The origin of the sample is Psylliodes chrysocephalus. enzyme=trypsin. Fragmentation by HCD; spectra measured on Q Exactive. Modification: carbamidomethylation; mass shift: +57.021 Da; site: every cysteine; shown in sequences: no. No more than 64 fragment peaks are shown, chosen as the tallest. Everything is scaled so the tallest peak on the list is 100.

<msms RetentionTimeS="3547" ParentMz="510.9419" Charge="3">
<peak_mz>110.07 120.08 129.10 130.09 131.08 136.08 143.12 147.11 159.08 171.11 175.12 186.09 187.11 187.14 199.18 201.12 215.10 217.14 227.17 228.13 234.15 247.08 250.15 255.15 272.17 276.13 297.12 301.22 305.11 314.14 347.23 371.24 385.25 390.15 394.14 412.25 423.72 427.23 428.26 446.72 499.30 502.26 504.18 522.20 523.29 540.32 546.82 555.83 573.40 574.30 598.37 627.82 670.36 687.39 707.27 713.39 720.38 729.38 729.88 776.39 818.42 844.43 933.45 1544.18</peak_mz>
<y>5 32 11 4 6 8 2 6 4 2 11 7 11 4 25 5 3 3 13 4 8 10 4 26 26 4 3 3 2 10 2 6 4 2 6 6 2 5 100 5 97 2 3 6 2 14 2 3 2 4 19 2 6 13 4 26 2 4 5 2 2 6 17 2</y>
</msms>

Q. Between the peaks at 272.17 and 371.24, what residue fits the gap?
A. Taking the difference yields 99.07, in agreement with valine (V), residue mass 99.07.

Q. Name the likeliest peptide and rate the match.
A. LIGQQFMDVAGVPR (99%)

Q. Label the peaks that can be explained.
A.
Imm-F	120.08
IG-CO internal	143.12
IG internal	171.11
y1	175.12
GQ internal	186.09
DV-CO internal	187.11
a2	199.18
DV internal	215.10
b2	227.17
VAG internal	228.13
MD internal	247.08
y5 2+	250.15
y2-NH3	255.15
y2	272.17
QF internal	276.13
GQQ internal	314.14
y3	371.24
FMD internal	394.14
b4	412.25
IGQQ internal	427.23
y4	428.26
y5	499.30
b5-NH3	523.29
b5	540.32
y6	598.37
b6	687.39
y7	713.39
b7	818.42
y8	844.43
b8	933.45

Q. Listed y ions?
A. y1, y2, y3, y4, y5, y6, y7 and y8.

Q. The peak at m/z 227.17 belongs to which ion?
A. Ion b2 is the peak at m/z 227.17: the first 2 residues (LI), charge 1+.

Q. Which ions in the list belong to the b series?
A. b2, b4, b5, b6, b7 and b8.

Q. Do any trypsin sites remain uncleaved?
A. No site was missed.